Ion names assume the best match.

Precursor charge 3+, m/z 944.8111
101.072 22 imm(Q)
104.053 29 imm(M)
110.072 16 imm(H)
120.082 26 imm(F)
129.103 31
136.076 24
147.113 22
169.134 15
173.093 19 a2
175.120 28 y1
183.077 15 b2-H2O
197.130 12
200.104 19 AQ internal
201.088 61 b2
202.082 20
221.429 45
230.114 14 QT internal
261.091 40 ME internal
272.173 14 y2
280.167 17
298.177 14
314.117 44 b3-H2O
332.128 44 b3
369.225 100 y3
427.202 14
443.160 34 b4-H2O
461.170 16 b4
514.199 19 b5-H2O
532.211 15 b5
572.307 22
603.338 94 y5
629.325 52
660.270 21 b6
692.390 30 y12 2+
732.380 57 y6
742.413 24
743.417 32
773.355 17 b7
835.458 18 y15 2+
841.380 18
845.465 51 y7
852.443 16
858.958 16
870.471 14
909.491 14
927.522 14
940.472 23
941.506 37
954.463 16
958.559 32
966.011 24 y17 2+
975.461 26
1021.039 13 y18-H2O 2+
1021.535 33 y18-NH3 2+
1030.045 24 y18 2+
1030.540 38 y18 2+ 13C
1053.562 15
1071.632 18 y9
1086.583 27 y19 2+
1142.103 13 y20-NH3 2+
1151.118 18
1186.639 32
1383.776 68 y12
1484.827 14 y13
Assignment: EAMEAQIQNFGQTPSQLLIEPHPPR at M+1 (prob. 90%)
Formula: C124H195N35O39S; Calculated mass: 2830.4072 Da; Share of listed intensity explained: 64%; Bond coverage: 17 of 24; From protein: Neurobeachin (NBEA, Q8NFP9); Residues: 2539-2563; Measured neutral mass: 2831.411 Da (M+1 peak); Order not fixed by the main ion series: E1-A2, N9-F10, G11-Q12, P14-Q16, P21-H22

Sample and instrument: In terms of species, the sample is from Homo sapiens. Sample conditions: material: kidney tissue; method: LC-MS/MS, Q Exactive HF. Proteins were digested with trypsin. Fragmentation used: HCD.